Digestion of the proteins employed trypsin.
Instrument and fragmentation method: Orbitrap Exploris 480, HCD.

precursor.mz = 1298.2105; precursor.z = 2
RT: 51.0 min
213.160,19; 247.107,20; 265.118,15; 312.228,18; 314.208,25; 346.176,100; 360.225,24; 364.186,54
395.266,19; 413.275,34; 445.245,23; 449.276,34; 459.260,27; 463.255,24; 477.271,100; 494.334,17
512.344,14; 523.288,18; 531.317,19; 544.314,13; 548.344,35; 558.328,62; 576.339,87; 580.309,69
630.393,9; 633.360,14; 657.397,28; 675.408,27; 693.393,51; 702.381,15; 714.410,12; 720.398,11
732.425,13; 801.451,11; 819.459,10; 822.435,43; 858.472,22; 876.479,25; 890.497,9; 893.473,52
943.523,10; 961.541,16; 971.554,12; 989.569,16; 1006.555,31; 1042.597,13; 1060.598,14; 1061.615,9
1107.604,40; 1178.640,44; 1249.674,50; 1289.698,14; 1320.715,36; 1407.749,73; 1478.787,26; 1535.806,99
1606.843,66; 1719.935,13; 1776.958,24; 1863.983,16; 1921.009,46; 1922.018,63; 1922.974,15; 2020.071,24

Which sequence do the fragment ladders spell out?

Precursor m/z = 1298.2105, charge = 2+, neutral mass = 2594.406 Da.

Stepping through the y ions from the C-terminus, beginning from water plus a proton (19.018):
y(n) 360.225: +341.207 = residues not identified by this step
y(n) 523.288: +163.063 = Y
y(n) 580.309: +57.021 = G
y(n) 693.393: +113.084 = L/I
y(n) 822.435: +129.042 = E
y(n) 893.473: +71.038 = A
y(n) 1006.555: +113.082 = L/I
y(n) 1107.604: +101.049 = T
y(n) 1178.640: +71.036 = A
y(n) 1249.674: +71.034 = A
y(n) 1320.715: +71.041 = A
y(n) 1407.749: +87.034 = S
y(n) 1478.787: +71.038 = A
y(n) 1535.806: +57.019 = G
y(n) 1606.843: +71.037 = A
y(n) 1719.935: +113.092 = L/I
y(n) 1776.958: +57.023 = G
y(n) 1863.983: +87.025 = S
y(n) 1921.009: +57.026 = G
y(n) 2020.071: +99.062 = V
From the final y ion to the whole peptide (MH+): 575.34 = residues not identified by this step

b series from the N-terminal end, starting value H+ (1.007):
b2 265.118: +264.111 = a gap that fits T + Y (order open)
b3 364.186: +99.068 = V
b4 477.271: +113.085 = L/I
b5 576.339: +99.068 = V
b6 675.408: +99.069 = V
b7 732.425: +57.017 = G
b8 819.459: +87.034 = S
b9 876.479: +57.020 = G
b10 989.569: +113.090 = L/I
b11 1060.598: +71.029 = A

Reading, N- to C-terminus: {264.111}VLVVGSGLAGASAAATLAELGY{341.207} (unresolved stretches are given as masses). Any L could be I.

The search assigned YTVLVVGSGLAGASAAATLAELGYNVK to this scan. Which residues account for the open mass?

264.111 = YT (calculated 264.111)
341.207 = NVK (calculated 341.206)
Whole peptide: calculated 2594.396 Da, measured 2594.406.

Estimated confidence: 0.99
Peak assignments:
ion	m/z
internal VL	213.160
b2-H2O	247.107
b2	265.118
internal VLV	312.228
internal TVL	314.208
b3-H2O	346.176
y3	360.225
b3	364.186
internal TVLV	413.275
a4	449.276
b4-H2O	459.260
b4	477.271
y4	523.288
a5	548.344
b5-H2O	558.328
b5	576.339
y5	580.309
b6-H2O	657.397
b6	675.408
y6	693.393
b7	732.425
b8-H2O	801.451
b8	819.459
y7	822.435
b9-H2O	858.472
b9	876.479
y8	893.473
b10-H2O	971.554
b10	989.569
y9	1006.555
b11-H2O	1042.597
b11	1060.598
y10	1107.604
y11	1178.640
y12	1249.674
precursor-NH3++	1289.698
y13	1320.715
y14	1407.749
y15	1478.787
y16	1535.806
y17	1606.843
y18	1719.935
y19	1776.958
y20	1863.983
y21	1921.009
y21 iso1	1922.018
y22	2020.071